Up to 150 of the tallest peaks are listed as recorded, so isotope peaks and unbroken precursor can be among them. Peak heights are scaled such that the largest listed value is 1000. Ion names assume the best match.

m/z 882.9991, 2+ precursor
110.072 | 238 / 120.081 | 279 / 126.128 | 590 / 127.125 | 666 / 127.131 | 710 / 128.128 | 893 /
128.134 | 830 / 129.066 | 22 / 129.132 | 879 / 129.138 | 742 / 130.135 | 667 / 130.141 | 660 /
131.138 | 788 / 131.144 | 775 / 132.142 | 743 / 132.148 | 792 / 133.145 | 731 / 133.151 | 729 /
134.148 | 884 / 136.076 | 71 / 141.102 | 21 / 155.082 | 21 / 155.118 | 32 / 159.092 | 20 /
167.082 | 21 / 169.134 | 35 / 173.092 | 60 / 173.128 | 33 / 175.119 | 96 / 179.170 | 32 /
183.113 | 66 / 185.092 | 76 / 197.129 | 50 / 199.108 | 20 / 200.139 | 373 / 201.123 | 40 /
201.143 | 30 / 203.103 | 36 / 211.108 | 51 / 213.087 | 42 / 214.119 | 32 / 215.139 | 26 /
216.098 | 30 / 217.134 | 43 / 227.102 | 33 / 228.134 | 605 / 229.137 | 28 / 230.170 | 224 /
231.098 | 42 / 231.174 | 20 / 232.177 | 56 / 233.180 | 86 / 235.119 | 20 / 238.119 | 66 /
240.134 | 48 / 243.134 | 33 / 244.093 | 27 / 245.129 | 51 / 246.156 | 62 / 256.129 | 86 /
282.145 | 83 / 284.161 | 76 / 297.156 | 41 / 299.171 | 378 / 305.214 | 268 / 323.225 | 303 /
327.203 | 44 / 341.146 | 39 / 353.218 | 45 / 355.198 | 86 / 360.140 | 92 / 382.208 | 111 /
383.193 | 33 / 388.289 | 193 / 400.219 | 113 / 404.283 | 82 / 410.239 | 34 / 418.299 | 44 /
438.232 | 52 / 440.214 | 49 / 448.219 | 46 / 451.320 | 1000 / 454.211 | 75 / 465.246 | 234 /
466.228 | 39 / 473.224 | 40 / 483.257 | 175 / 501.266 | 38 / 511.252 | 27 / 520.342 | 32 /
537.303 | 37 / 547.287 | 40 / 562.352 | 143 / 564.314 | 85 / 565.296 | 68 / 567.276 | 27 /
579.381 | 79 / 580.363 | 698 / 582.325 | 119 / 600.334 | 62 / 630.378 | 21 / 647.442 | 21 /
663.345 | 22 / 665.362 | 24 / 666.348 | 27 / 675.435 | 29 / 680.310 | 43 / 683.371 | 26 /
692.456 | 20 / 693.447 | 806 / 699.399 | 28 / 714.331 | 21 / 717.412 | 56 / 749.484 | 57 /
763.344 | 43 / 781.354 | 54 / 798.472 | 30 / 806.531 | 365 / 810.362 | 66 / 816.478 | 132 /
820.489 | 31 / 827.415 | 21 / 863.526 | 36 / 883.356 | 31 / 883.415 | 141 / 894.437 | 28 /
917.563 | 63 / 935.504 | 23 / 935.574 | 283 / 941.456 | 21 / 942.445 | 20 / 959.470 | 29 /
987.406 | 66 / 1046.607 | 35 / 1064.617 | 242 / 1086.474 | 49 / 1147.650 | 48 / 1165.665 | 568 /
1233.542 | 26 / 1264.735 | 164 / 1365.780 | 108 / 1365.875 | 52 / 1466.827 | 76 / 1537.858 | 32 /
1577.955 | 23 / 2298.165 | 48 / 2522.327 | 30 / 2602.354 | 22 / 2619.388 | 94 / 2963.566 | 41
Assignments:
y1+: 451.320
y2+: 580.363
y3+: 693.447
y4+: 806.531
y5+: 935.574
y6+: 1064.617
y7+: 1165.665
y8+: 1264.735
y9+: 1365.780
y10+: 1466.827
y11+: 1537.858
b2+: 228.134
b3+: 299.171
b4+: 400.219
b5+: 501.266
b6+: 600.334
b9+: 959.470
y2-H2O+: 562.352
y3-H2O+: 675.435
y5-H2O+: 917.563
y6-H2O+: 1046.607
y7-H2O+: 1147.650
b2-NH3+: 211.108
b3-NH3+: 282.145
b4-H2O+: 382.208
b4-NH3+: 383.193
b5-H2O+: 483.257
b6-H2O+: 582.325
b7-H2O+: 683.371
b9-H2O+: 941.456
b9-NH3+: 942.445
a2+: 200.139
int. AT-H2O: 155.082
int. AT: 173.092
int. TV-CO: 173.128
int. TV-H2O: 183.113
int. TT-H2O: 185.092
int. TV: 201.123
int. TT: 203.103
int. TE-H2O: 213.087
int. EI-CO: 215.139
int. TE: 231.098
int. EI: 243.134
int. TEE: 360.140
int. TEEI: 473.224
intact tag: 305.214
reporter: 126.128
reporter: 127.125
reporter: 127.131
reporter: 128.128
reporter: 128.134
reporter: 129.132
reporter: 129.138
reporter: 130.135
reporter: 130.141
reporter: 131.138
reporter: 131.144
reporter: 132.142
reporter: 132.148
reporter: 133.145
reporter: 133.151
reporter: 134.148
a2+ M+1: 201.143
b2+ M+1: 229.137
Possible peptides:
- NLATTVTEEILEK(tmtpro) | firm, 99%
Chemical formula: C71[13C]7H134N16[15N]2O27; Mass error: -0.3 ppm; Intensity explained: 80%; Source protein: Heterogeneous nuclear ribonucleoprotein R (HNRNPR, A0A9F2WFY3); Species: Python bivittatus

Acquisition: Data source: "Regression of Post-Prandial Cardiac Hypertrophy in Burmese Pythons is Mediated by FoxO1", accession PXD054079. The sample comes from Python bivittatus. Peptides were produced with trypsin as the protease. For these measurements the instrument was Q Exactive HF-X. Processing: isotope clusters collapsed and converted to charge 1; other peaks left as measured.